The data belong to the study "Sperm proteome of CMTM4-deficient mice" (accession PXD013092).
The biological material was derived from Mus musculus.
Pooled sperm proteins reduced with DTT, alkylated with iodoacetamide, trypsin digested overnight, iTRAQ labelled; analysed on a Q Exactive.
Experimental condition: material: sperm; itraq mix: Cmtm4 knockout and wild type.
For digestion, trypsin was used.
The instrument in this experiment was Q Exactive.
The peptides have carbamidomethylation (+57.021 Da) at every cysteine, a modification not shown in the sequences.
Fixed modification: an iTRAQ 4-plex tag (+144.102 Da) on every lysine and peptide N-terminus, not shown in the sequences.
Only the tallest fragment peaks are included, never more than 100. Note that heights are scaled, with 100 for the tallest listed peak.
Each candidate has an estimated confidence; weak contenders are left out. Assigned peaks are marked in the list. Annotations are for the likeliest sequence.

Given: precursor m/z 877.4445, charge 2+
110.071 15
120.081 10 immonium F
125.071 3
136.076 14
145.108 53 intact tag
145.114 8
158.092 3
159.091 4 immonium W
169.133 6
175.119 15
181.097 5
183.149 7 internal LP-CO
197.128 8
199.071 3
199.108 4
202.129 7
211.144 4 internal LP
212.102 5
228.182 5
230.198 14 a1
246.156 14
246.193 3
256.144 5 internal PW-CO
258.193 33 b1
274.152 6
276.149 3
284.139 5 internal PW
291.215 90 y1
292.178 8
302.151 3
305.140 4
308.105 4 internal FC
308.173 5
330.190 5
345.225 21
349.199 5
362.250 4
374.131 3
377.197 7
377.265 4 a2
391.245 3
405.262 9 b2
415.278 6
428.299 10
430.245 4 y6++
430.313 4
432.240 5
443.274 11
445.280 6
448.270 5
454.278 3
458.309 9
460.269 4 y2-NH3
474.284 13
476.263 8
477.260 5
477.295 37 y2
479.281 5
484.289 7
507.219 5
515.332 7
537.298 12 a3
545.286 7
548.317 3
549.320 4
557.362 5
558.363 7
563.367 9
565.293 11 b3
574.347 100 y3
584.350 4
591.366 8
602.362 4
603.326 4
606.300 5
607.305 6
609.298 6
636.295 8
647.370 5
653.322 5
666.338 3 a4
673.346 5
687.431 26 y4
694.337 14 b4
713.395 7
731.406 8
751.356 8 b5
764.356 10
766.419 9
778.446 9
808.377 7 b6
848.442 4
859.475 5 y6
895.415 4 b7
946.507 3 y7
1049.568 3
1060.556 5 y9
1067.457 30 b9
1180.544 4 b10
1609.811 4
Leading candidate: LFCEGGSGDLPWK
ID confidence: confident, 99%
Modifications: only the fixed ones; Precursor error: -0.2 ppm; Intensity explained: 53%; Bonds covered: 11 of 12; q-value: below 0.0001; Source protein: Disintegrin and metalloproteinase domain-containing protein 28 (Adam28, Q9JLN6)